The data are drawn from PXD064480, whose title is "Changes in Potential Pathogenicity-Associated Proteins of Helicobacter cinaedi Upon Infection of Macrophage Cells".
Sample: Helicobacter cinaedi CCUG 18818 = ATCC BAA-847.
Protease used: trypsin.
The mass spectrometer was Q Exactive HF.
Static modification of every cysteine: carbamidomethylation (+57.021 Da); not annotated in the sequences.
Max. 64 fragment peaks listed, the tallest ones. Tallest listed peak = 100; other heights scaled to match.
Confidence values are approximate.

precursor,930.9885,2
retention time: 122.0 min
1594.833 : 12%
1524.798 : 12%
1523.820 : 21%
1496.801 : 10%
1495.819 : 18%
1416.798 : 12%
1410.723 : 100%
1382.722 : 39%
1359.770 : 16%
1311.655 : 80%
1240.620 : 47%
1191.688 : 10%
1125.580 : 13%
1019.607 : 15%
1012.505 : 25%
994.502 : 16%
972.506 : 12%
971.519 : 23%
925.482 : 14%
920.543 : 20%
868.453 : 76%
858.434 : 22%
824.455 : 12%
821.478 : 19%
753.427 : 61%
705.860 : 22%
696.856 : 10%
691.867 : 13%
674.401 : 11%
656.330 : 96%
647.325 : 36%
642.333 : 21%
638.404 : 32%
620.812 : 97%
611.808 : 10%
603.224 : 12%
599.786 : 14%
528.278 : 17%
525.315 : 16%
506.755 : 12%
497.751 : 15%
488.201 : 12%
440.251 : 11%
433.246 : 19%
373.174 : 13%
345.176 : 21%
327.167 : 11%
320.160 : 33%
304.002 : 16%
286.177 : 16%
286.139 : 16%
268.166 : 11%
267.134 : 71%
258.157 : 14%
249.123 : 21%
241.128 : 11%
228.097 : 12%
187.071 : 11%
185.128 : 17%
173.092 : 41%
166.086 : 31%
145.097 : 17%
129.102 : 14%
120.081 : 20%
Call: VGEETQKPDVDLVIYR (prob. 45%)
Observed mass: 1859.962 Da
Peaks accounted for:
286.139 → b3
599.786 → b11^2
1311.655 → b12
656.330 → b12^2
1410.723 → b13
705.860 → b13^2
1523.820 → b14
647.325 → b12-18^2
696.856 → b13-18^2
129.102 → a2
1382.722 → a13
1495.819 → a14
440.251 → KPDV internal
488.201 → EETQ internal